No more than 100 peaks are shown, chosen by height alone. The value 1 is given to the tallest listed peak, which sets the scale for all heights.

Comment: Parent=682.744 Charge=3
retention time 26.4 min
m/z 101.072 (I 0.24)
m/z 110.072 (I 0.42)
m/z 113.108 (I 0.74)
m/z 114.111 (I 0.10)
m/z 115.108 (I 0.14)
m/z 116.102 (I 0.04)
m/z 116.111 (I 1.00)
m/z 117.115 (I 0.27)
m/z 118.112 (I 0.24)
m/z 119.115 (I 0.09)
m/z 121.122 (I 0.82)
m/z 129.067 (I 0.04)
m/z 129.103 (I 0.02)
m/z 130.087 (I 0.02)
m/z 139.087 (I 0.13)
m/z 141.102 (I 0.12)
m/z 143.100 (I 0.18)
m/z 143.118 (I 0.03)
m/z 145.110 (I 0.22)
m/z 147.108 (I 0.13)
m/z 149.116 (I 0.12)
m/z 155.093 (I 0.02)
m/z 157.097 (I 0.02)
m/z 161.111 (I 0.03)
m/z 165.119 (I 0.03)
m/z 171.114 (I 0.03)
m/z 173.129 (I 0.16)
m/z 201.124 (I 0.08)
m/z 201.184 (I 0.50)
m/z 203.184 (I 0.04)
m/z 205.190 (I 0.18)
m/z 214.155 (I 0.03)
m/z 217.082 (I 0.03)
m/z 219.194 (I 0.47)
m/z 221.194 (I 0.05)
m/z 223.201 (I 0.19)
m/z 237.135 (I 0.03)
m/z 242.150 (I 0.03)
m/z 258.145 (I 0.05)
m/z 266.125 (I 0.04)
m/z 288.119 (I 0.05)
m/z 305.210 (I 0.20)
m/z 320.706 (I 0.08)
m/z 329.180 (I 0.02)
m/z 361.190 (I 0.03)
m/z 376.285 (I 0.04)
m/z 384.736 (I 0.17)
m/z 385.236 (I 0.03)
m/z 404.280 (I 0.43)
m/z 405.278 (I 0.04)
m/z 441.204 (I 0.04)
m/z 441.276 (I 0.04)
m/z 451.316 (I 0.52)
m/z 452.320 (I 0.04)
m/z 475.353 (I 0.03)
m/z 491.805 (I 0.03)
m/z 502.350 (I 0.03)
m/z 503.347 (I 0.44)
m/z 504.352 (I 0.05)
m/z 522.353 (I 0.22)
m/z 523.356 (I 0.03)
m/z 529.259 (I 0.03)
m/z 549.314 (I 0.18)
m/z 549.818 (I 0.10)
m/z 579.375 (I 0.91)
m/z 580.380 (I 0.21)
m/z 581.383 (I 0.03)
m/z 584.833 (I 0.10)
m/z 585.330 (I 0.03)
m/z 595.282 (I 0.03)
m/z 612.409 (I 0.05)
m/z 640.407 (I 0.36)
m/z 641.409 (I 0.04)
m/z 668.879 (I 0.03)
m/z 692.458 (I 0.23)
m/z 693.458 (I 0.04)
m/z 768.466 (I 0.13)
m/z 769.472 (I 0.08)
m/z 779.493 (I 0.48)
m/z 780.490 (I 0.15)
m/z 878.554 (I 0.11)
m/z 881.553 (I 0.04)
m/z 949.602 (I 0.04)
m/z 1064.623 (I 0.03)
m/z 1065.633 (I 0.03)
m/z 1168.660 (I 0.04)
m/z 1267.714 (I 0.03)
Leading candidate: [+304.2054]-VVHQITDAVSLGAK[+304.2054]
P(correct): 0.99
Mods: an iTRAQ 8-plex tag on the N-terminus and an iTRAQ 8-plex tag on K14
Formula: C77[13C]14H156N24[15N]2O26
Share of listed intensity explained: 80%
Cleavages seen: 13 of 13
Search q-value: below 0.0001
Precursor neutral mass: 2045.210 Da
Marked peaks: 101.072: imm(Q); 110.072: imm(H); 113.108: reporter ion; 114.111: reporter ion; 115.108: reporter ion; 116.102: reporter ion; 116.111: reporter ion; 117.115: reporter ion; 118.112: reporter ion; 119.115: reporter ion; 121.122: reporter ion; 129.067: internal GA; 143.118: internal AV-28; 171.114: internal AV; 173.129: internal SL-28; 201.124: internal SL; 214.155: internal QI-28; 217.082: internal TD; 237.135: internal VH; 242.150: internal QI; 258.145: internal AVS; 266.125: internal HQ; 288.119: internal TDA; 305.210: intact tag; 320.706: b3^2+; 329.180: internal SLGA; 376.285: a1; 384.736: b4^2+; 385.236: b4^2+ isotope; 404.280: b1; 441.276: b5^2+; 451.316: y1; 452.320: y1 isotope; 475.353: a2; 491.805: b6^2+; 503.347: b2; 504.352: b2 isotope; 522.353: y2; 523.356: y2 isotope; 549.314: b7^2+; 549.818: b7^2+ isotope; 579.375: y3; 580.380: y3 isotope; 581.383: y3 2nd isotope; 584.833: b8^2+; 585.330: b8^2+ isotope; 612.409: a3; 640.407: b3; 641.409: b3 isotope; 668.879: b10-18^2+; 692.458: y4; 693.458: y4 isotope; 768.466: b4; 769.472: b4 isotope; 779.493: y5; 780.490: y5 isotope; 878.554: y6; 881.553: b5; 949.602: y7; 1064.623: y8; 1065.633: y8 isotope; 1168.660: b8; 1267.714: b9

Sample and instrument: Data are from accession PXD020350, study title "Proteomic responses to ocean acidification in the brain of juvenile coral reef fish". organism=Acanthochromis polyacanthus. Experimental condition: material: whole brain; time: juvenile, 5 weeks old; extract: protein, tryptic peptides, SCX fractionated; mixed channels: control and elevated CO2 (short-term, long-term, inter-generational) for sensitive and tolerant parental phenotypes. Proteolysis was carried out with trypsin. Analysis was carried out on Q Exactive HF.